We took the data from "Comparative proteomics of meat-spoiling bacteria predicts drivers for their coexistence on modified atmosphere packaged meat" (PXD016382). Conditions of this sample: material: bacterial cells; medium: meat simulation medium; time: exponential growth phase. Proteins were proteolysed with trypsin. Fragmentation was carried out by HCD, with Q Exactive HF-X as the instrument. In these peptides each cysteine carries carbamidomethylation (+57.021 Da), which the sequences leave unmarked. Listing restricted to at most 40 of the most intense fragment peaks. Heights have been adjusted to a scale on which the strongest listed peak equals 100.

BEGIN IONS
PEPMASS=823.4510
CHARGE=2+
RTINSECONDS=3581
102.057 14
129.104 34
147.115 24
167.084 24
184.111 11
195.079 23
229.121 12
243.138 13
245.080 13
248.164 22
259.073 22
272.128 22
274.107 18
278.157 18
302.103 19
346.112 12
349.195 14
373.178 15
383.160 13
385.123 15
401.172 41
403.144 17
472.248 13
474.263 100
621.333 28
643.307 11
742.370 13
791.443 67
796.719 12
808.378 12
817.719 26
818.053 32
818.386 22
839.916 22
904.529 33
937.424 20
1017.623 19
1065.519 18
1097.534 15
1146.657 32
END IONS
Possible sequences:
1. VGDEVELIGLFPETK	firm, 99%
Calculated monoisotopic mass: 1644.8611 Da
Precursor mass error: +16.0 ppm
Intensity explained: 56%
From protein: Elongation factor Tu (tuf, A0AAW8R7R3)
Residues: 239-253
Organism: Carnobacterium divergens
Peak identities: 102.057 [imm E], 129.104 [a2], 147.115 [y1], 229.121 [EV internal], 243.138 [EL internal], 245.080 [DE internal], 248.164 [y2], 272.128 [b3], 302.103 [GDE internal], 373.178 [a4], 383.160 [b4-H2O], 401.172 [b4], 474.263 [y4], 621.333 [y5], 742.370 [b7], 791.443 [y7], 904.529 [y8], 1146.657 [y10]
Probable second peptide in the scan: QM(+15.99)SGEEILEEEIKEAQEMAMK [z=3] - 278.157 [y2], 349.195 [y3], 808.378 [y7], 937.424 [y8], 1065.519 [y9]